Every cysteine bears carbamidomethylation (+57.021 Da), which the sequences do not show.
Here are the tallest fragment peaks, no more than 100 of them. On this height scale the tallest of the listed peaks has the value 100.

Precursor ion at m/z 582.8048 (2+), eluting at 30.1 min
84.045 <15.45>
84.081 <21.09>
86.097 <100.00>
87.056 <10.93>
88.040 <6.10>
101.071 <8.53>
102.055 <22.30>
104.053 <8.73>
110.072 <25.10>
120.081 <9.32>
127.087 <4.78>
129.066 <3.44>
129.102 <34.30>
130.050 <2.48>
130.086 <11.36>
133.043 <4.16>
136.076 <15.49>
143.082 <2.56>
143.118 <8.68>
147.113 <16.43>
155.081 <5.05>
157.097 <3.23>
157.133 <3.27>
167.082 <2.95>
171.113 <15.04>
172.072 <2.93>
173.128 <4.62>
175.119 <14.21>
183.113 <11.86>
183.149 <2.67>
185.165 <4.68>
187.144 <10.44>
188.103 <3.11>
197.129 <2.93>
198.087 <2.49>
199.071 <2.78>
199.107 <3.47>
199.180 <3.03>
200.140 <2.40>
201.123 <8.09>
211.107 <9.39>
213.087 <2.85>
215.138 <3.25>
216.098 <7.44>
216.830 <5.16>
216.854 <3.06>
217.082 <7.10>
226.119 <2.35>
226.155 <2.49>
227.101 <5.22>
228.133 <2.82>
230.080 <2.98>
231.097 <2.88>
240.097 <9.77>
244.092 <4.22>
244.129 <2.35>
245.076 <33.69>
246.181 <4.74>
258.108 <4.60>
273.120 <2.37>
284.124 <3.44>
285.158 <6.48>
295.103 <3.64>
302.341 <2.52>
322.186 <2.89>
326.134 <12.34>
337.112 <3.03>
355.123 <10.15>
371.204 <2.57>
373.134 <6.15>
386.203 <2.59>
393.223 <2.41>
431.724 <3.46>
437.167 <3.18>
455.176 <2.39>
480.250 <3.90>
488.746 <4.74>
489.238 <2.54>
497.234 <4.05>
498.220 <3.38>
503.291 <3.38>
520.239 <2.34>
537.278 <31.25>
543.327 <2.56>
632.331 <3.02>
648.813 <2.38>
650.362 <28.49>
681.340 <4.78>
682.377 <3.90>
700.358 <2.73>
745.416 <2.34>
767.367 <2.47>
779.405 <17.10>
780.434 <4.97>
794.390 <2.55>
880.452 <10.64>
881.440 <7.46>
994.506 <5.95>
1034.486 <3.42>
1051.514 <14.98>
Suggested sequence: IGNTELGSAFR
Estimated probability: 99%
Competing matches: none
Modified residues: none
Elemental formula: C50H81N15O17
Calculated mass: 1163.5935 Da
Mass error: +1.3 ppm
Matched intensity: 43%
Bond coverage: 9 of 10
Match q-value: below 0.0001
Observed mass: 1163.595 Da
What each peak is: 175.119 [y1], 322.186 [y2], 393.223 [y3], 537.278 [y5], 650.362 [y6], 779.405 [y7], 880.452 [y8], 1051.514 [y10], 171.113 [b2], 285.158 [b3], 386.203 [b4], 431.724 [y8-H2O(2+)], 488.746 [y9-H2O(2+)], 489.238 [y9-NH3(2+)], 1034.486 [y10-NH3], 497.234 [b5-H2O], 498.220 [b5-NH3], 143.118 [a2], 198.087 [int. GSA-H2O], 216.098 [int. GSA], 273.120 [int. GNT], 84.045 [imm E-H2O], 86.097 [imm L/I], 87.056 [imm N], 102.055 [imm E], 120.081 [imm F]

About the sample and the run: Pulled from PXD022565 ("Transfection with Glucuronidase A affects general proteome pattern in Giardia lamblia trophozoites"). Origin (species): Giardia duodenalis assemblage B. Recorded for this sample: strain: WBC6; material: trophozoites; genotype: wild type (untransfected); medium: modified TYI-S-33. The proteins had been digested by trypsin. Mass spectrometer: Q Exactive HF. Fragmentation method: HCD.